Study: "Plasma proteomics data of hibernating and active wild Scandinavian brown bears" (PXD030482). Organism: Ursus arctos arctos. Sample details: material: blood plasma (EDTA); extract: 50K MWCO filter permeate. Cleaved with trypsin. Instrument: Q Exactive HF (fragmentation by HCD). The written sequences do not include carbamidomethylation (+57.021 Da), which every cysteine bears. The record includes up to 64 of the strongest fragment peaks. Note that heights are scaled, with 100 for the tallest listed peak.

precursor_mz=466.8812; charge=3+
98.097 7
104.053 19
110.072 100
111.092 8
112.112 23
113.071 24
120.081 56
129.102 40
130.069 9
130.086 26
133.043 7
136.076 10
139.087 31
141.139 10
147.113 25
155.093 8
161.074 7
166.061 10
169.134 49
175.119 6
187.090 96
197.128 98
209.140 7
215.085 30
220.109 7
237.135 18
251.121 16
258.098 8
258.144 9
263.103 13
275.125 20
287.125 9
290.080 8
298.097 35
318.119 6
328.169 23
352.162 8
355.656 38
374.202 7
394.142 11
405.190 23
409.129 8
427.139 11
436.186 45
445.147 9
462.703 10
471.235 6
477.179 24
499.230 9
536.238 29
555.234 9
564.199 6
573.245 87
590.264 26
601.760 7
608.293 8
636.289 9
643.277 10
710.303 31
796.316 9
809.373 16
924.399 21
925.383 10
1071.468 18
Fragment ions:
  147.113 y1 +K
  436.186 y3 +CE
  573.245 y4 +H
  287.125 y4++
  710.303 y5 +H
  355.656 y5++
  809.373 y6 +V
  405.190 y6++
  924.399 y7 +D
  462.703 y7++
  1071.468 y8 +F
  536.238 y8++
  601.760 y9++ +M
  197.128 b2 +(+26.02)-LG
  328.169 b3 +M
  590.264 b5 +FD
  129.102 y1-H2O
  130.086 y1-NH3
  258.144 y2-H2O
  130.069 y2-NH3++
  555.234 y4-H2O
  112.112 a1
  169.134 a2
  209.140 int. VH-CO
  237.135 int. VH
  263.103 int. FD
  275.125 int. HH
  290.080 int. CE
  298.097 int. HC
  352.162 int. DVH
  394.142 int. MFD
  409.129 int. HCE-H2O
  427.139 int. HCE
  499.230 int. FDVH
  564.199 int. HHCE
  104.053 imm M
  110.072 imm H
  120.081 imm F
  133.043 imm C(cam)
Ranking:
* (+26.02)-LGMFDVHHCEK (75%)
Observed mass: 1397.622 Da